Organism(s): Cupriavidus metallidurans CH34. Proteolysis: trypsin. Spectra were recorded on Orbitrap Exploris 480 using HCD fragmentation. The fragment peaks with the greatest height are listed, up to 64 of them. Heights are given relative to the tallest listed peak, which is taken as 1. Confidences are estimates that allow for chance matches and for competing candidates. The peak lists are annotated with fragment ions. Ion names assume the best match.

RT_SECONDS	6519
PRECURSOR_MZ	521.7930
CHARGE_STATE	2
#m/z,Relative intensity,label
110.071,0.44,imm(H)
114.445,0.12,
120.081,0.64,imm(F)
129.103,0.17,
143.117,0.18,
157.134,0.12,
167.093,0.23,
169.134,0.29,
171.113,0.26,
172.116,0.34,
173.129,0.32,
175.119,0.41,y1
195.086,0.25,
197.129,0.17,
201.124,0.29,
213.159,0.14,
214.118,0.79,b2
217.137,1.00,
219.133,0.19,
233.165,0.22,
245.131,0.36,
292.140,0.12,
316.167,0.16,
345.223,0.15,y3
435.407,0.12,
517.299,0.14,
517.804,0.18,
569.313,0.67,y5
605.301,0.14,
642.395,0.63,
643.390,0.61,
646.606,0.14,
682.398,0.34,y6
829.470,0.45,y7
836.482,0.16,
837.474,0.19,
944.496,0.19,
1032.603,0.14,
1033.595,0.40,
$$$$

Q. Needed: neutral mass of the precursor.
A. 1041.571 Da = 2 × (m/z − 1.00728).

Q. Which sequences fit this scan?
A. VNFISHGIR (0.99)

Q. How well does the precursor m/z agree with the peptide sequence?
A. The computed m/z is 521.7933; the error is therefore -0.5 ppm.